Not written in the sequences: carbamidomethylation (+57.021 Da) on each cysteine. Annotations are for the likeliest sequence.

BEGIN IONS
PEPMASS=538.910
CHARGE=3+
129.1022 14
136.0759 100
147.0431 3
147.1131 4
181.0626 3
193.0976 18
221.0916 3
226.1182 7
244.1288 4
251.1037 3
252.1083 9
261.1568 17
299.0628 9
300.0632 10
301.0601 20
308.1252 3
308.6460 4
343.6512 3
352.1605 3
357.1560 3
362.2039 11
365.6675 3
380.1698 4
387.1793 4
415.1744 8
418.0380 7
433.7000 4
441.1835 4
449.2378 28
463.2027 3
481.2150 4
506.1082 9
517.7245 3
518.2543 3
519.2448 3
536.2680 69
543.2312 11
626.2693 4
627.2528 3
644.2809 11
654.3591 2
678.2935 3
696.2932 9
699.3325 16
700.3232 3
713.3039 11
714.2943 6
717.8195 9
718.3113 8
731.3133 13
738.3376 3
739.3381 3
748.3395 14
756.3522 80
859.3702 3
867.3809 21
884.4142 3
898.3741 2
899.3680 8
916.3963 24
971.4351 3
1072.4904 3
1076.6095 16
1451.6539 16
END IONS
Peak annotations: y1-H2O (129.1022), Y immonium (136.0759), y1 (147.1131), a2 (193.0976), b2 (221.0916), y2-NH3 (244.1288), int YS (251.1037), int GGH (252.1083), y2 (261.1568), int GYS (308.1252), b7-H2O++ (357.1560), y3 (362.2039), int GGHQ (380.1698), a4 (387.1793), b4 (415.1744), y8-H2O++ (433.7000), y4 (449.2378), y5-H2O (518.2543), y5-NH3 (519.2448), y5 (536.2680), b5 (543.2312), b6-H2O (626.2693), b6 (644.2809), y6 (699.3325), b7-H2O (713.3039), b7-NH3 (714.2943), y14-NH3++ (717.8195), b7 (731.3133), y7-H2O (738.3376), y7 (756.3522), b8 (859.3702), y8-NH3 (867.3809), y8 (884.4142), b9-H2O (898.3741), b9-NH3 (899.3680), b9 (916.3963), y9 (971.4351), y10 (1072.4904), y14 (1451.6539)
Call: YGGHQTSQGYSSTNK 0.99
Mods: none
Elemental formula: C67H99N21O26
Theoretical neutral mass: 1613.7070 Da
Share of listed intensity explained: 78%
Backbone bonds with an ion: 13 of 14
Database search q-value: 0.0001
From protein: 5'-3' exoribonuclease (LOC113504793, A0A7E5WQL7)
Organism: Trichoplusia ni

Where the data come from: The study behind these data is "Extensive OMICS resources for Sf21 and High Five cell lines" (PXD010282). Species listed for the study: Spodoptera frugiperda and Trichoplusia ni. The sample: strain: High Five; material: cells; extract: tryptic peptides, high pH reversed-phase prefractionated; method: MaxQuant Andromeda peak list, HCD FTMS. The digesting enzyme was trypsin. Note that fragments of known charge are reported as if singly charged.